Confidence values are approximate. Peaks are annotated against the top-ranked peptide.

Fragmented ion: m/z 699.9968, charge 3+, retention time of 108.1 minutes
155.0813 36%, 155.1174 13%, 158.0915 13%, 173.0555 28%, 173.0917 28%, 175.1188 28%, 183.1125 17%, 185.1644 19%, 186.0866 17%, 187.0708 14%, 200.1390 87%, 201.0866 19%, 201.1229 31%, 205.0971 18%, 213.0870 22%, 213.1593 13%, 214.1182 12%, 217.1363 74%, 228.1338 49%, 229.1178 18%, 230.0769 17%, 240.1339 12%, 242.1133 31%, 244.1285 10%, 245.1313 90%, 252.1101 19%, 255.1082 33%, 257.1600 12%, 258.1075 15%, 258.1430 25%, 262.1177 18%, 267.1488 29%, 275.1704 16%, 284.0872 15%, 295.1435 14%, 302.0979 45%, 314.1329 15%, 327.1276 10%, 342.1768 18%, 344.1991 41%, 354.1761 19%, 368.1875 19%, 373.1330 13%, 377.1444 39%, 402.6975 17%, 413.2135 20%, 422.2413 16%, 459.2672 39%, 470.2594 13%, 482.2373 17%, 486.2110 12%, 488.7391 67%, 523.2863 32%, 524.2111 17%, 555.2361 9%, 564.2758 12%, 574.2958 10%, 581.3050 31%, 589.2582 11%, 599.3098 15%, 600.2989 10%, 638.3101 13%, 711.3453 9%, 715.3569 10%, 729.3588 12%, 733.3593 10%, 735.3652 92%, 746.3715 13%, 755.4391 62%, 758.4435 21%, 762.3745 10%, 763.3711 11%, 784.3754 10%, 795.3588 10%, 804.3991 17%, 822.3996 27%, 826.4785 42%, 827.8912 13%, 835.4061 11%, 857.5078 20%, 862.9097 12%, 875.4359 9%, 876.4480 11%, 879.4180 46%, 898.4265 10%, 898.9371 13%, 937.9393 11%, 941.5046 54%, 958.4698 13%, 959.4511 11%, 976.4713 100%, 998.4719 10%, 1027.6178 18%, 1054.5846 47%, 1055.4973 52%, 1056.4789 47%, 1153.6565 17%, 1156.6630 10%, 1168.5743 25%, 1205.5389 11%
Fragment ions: 275.1704 = y2 +QK | 422.2413 = y3 +F | 523.2863 = y4 +T | 638.3101 = y5 +D | 735.3652 = y6 +P | 368.1875 = y6++ | 822.3996 = y7 +S | 879.4180 = y8 +G | 976.4713 = y9 +P | 488.7391 = y9++ | 1205.5389 = y12 +GGD | 228.1338 = b2 +NI | 342.1768 = b3 +N | 413.2135 = b4 +A | 599.3098 = b6 +SV | 257.1600 = y2-H2O | 258.1430 = y2-NH3 | 402.6975 = y7-H2O++ | 959.4511 = y9-NH3 | 482.2373 = b5-H2O | 581.3050 = b6-H2O | 729.3588 = b7-NH3 | 875.4359 = b8-H2O | 200.1390 = a2 | 230.0769 = int. GGD | 242.1133 = int. PGS | 262.1177 = int. FGG | 314.1329 = int. PDT | 327.1276 = int. GGDP | 377.1444 = int. FGGD | 555.2361 = int. PGSPDT | 589.2582 = int. PDTFQ
Candidate: NINASVFFGGDPGSPDTFQK
Conf.: 0.99
Chemical formula: C94H136N24O31; Precursor error: -5.6 ppm; Backbone bonds with an ion: 13 of 19; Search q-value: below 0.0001; Protein match: Peptide/opine/nickel uptake family ABC transporter, periplasmic substrate-binding protein (SPO2814, Q5LPN4); Organism: Ruegeria pomeroyi; Measured neutral mass: 2096.969 Da; Residues whose order the peaks leave open: N1-I2, S5-V6, G9-D11, Q19-K20
Probably co-isolated: DGEAASFGGHIGYNFDLGNR [z=3] - 173.0555 = b2 | 175.1188 = y1 | 302.0979 = b3 | 373.1330 = b4 | 459.2672 = y4 | 574.2958 = y5 | 835.4061 = y7 | 998.4719 = y8 | 1168.5743 = y10

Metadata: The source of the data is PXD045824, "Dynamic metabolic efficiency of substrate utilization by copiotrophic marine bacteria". Species in the dataset: Alteromonas macleodii and Ruegeria pomeroyi DSS-3. The digest was prepared with trypsin. Spectra from Orbitrap Fusion.